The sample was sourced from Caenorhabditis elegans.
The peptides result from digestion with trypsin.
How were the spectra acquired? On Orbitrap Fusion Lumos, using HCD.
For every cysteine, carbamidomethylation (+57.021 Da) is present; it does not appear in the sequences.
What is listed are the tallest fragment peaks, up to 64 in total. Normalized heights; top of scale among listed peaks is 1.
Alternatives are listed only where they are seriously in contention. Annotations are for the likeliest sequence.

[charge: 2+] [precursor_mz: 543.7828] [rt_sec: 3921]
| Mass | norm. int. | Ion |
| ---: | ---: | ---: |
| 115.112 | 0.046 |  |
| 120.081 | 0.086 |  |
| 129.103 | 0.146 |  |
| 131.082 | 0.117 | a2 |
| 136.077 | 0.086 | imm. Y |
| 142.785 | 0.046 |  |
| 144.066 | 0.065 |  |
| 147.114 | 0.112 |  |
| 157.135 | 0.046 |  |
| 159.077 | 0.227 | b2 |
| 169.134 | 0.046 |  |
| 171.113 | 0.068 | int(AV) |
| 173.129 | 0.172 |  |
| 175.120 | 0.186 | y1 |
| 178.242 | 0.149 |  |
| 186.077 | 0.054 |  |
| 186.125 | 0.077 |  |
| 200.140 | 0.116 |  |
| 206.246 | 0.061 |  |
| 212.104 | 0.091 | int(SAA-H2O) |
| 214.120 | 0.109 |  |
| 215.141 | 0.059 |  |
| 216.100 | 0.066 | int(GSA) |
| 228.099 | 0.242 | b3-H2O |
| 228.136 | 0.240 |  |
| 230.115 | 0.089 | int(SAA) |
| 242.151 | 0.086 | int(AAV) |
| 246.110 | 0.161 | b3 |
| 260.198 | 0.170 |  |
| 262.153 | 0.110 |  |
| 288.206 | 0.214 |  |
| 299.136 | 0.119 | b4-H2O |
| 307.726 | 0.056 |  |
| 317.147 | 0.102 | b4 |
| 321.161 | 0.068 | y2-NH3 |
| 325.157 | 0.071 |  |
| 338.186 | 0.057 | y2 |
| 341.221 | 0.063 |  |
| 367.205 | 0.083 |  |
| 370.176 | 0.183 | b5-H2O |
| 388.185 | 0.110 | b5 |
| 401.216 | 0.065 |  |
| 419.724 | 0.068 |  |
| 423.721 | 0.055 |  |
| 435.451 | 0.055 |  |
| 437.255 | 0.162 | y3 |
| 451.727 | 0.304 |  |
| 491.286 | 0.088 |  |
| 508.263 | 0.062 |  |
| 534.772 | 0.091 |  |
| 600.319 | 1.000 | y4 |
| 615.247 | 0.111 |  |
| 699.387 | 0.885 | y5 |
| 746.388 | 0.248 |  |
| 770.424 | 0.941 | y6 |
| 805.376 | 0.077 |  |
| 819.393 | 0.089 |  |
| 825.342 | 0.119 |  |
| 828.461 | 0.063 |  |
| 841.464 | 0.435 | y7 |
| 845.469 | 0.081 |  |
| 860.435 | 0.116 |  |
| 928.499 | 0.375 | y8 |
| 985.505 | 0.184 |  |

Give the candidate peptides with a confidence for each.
{"TGSAAVYVYR": "99%"}